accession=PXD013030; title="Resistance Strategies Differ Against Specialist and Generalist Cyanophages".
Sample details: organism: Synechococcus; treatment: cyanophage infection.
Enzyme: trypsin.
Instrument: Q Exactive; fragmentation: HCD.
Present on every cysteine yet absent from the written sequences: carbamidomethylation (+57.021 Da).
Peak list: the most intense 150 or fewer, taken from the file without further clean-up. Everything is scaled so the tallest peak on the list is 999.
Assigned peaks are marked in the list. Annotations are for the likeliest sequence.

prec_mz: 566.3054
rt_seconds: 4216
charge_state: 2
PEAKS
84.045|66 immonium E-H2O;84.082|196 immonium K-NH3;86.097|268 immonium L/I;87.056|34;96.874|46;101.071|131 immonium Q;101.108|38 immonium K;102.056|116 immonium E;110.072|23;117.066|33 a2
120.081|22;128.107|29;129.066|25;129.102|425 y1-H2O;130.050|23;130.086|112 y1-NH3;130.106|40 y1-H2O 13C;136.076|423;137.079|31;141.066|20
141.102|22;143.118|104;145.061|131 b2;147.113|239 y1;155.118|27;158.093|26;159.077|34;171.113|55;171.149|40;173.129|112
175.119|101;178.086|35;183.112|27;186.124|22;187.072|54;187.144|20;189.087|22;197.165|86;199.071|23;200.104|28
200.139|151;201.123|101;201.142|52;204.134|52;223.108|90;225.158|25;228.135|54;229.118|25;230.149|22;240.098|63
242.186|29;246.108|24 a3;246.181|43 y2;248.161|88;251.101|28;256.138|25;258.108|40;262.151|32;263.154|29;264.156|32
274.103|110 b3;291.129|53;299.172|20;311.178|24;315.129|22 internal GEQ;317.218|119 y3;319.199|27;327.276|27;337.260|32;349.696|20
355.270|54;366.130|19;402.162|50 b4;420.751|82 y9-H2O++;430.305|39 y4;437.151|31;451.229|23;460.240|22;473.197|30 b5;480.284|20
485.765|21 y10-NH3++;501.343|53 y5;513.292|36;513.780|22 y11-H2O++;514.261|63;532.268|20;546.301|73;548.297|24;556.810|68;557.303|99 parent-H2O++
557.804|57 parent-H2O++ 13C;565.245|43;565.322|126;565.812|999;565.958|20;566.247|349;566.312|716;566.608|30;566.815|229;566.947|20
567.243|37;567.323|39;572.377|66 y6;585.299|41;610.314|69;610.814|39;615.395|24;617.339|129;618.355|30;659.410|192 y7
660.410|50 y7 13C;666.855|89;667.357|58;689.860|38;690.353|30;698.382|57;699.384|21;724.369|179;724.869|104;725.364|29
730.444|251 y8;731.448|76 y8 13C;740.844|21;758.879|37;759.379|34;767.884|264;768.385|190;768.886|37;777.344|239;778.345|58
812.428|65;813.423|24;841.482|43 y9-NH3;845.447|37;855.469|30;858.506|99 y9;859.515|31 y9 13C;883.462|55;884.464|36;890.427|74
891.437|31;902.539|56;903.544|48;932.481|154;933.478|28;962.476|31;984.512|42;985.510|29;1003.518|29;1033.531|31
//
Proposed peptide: SGEQASAAIAVK (0.99)
Modified residues: none | Elemental formula: C47H82N14O18 | Theoretical neutral mass: 1130.5932 Da | Matched intensity: 29% | Cleavages seen: 10 of 11 | Measured neutral mass: 1130.596 Da